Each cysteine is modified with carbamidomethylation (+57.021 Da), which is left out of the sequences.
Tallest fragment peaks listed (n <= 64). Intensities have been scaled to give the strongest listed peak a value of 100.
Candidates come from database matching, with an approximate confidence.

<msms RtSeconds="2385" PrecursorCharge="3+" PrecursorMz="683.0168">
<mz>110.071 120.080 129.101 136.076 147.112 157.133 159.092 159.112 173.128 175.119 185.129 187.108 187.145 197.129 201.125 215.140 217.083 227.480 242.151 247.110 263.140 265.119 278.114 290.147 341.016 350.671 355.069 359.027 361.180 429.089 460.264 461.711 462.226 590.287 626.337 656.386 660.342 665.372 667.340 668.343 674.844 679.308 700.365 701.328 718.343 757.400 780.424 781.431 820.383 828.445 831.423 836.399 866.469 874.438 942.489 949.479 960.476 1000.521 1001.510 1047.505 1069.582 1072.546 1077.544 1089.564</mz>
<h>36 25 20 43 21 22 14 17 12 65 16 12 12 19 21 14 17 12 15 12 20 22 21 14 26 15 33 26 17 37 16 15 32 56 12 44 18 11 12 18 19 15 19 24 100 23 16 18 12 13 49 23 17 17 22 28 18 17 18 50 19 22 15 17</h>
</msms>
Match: ALSR(cit)QLSSGVSEIQQTADR
Chance of being right: 95%
Calculated monoisotopic mass: 2046.0342 Da; Matched intensity: 34%; Cleavages seen: 10 of 18; Protein: Heat shock protein beta-1 (HSPB1, Q3T149); Residues: 72-90; Observed mass: 2046.029 Da; Stretches of unproven order: A1-L2, S3-V10
Ion assignments: y6 at 718.343; y1 at 175.119; y5 at 590.287; y9 at 1047.505; y7 at 831.423; y4 at 462.226; y6-NH3 at 701.328; a2 at 157.133; b11-H2O at 1069.582; y8 at 960.476; y3 at 361.180; b2 at 185.129; y6-H2O^2 at 350.671; y2 at 290.147

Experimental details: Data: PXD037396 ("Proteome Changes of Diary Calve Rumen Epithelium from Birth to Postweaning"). Source species: Bos taurus. Conditions of this sample: strain: Holstein; material: rumen epithelium. Proteins were subjected to digestion with trypsin. Which instrument and fragmentation? Q Exactive HF and HCD.